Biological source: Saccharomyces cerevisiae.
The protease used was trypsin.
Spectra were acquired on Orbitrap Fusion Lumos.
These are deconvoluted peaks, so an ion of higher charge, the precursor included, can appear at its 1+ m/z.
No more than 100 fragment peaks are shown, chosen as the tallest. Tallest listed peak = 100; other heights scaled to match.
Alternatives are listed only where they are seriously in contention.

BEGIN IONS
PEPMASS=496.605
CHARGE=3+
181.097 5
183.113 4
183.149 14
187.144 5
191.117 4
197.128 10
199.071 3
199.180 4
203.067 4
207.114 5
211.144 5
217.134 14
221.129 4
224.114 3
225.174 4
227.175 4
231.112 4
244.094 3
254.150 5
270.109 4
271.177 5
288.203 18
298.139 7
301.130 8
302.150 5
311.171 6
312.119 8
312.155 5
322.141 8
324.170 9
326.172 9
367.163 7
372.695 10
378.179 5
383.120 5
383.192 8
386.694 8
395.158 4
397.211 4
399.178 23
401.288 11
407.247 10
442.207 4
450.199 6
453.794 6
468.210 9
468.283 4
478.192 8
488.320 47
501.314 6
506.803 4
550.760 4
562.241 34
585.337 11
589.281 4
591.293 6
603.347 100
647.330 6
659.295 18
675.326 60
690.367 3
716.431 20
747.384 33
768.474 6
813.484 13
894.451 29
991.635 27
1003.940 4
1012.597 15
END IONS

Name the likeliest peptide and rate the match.
1. NFHYLPLDSLIR, secure

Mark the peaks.
288.203 -> y2 +IR | 401.288 -> y3 +L | 488.320 -> y4 +S | 603.347 -> y5 +D | 716.431 -> y6 +L | 813.484 -> y7 +P | 407.247 -> y7²⁺ | 399.178 -> b3 +NFH | 562.241 -> b4 +Y | 675.326 -> b5 +L | 386.694 -> b6²⁺ +P | 271.177 -> y2-NH3 | 585.337 -> y5-H2O | 378.179 -> b6-NH3²⁺ | 647.330 -> a5 | 183.149 -> internal LP-CO | 199.180 -> internal LI-CO | 203.067 -> internal DS | 211.144 -> internal LP | 227.175 -> internal LI | 301.130 -> internal HY | 326.172 -> internal PLD

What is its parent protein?
Conserved oligomeric Golgi complex subunit 2 (COG2, P53271), residues 54 to 65.